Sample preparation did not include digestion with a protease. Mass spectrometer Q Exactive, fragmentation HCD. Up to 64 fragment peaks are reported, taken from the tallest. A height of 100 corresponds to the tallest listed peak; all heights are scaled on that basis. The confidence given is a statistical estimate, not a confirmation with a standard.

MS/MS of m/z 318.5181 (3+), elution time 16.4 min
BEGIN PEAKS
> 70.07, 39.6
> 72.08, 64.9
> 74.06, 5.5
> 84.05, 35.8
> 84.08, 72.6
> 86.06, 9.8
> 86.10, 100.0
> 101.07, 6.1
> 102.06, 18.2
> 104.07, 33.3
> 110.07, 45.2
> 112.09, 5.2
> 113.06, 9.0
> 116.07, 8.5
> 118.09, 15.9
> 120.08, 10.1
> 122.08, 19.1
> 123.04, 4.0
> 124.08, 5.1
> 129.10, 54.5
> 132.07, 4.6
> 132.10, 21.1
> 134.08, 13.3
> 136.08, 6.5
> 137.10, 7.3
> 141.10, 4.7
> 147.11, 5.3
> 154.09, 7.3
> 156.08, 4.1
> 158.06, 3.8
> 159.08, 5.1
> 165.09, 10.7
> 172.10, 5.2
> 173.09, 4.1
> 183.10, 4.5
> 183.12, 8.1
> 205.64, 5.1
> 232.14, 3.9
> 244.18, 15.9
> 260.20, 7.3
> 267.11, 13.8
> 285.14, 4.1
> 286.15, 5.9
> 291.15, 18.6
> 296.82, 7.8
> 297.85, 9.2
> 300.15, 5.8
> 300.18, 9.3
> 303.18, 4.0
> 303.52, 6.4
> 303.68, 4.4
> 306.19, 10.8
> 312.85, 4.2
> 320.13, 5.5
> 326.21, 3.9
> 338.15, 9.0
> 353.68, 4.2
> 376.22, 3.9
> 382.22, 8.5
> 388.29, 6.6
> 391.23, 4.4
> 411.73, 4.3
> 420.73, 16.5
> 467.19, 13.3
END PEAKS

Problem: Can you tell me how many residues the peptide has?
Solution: It contains 8 residues.

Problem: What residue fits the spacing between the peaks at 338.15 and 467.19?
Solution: Difference 129.04, in line with glutamate (E) (residue mass 129.04).

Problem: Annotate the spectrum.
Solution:
mz,ion
132.10,y1 +L
260.20,y2 +K
388.29,y3 +K
244.18,y4++ +V
267.11,b2 +HE
338.15,b3 +A
467.19,b4 +E
411.73,b7++ +VKK
320.13,b3-H2O
312.85,precursor-NH3+++
72.08,Imm-V
84.05,Imm-E-H2O
84.08,Imm-K-NH3
86.10,Imm-L/I
102.06,Imm-E
110.07,Imm-H

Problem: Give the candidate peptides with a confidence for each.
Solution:
1) HEAEVKKL: 0.99

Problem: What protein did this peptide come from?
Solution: Coiled-coil domain-containing protein 102A (CCDC102A, Q96A19), residues 449 to 456.

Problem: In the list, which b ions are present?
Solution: b2, b3, b4 and b7.